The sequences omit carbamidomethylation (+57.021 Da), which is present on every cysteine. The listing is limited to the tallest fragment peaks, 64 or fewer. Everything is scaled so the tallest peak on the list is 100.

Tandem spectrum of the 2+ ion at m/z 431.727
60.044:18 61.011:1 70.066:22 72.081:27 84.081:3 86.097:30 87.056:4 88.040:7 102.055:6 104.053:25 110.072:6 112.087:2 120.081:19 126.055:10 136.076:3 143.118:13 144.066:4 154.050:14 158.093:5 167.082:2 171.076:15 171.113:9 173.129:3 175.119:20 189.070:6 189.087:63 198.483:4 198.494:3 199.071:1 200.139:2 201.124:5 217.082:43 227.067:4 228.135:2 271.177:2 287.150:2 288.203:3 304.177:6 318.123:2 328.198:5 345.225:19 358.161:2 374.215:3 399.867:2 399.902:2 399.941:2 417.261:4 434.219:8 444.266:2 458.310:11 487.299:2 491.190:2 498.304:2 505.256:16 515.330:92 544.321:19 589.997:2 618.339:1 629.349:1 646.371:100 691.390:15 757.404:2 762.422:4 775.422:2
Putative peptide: SEMGLGLR, probability 99%
Formula: C35H63N11O12S; Monoisotopic mass: 861.4378 Da; Bonds covered: 7 of 7; Stretches of unproven order: none
Peak annotations: 60.044 (a1); 86.097 (imm L/I); 102.055 (imm E); 104.053 (imm M); 112.087 (imm R-NH3); 158.093 (y1-NH3); 175.119 (y1); 189.070 (int MG); 189.087 (a2); 199.071 (b2-H2O); 217.082 (b2); 228.135 (int GLG); 271.177 (y2-NH3); 288.203 (y2); 328.198 (y3-NH3); 345.225 (y3); 458.310 (y4); 498.304 (y5-NH3); 515.330 (y5); 629.349 (y6-NH3); 646.371 (y6); 757.404 (y7-H2O); 775.422 (y7)
Probably mixed in: VAFGLAQR/2 at m/z 431.25, with 171.113 (b2); 374.215 (y3); 487.299 (y4); 544.321 (y5); 691.390 (y6); 762.422 (y7)

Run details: Organism of origin: Schistosoma mansoni. Enzyme used for proteolysis: trypsin.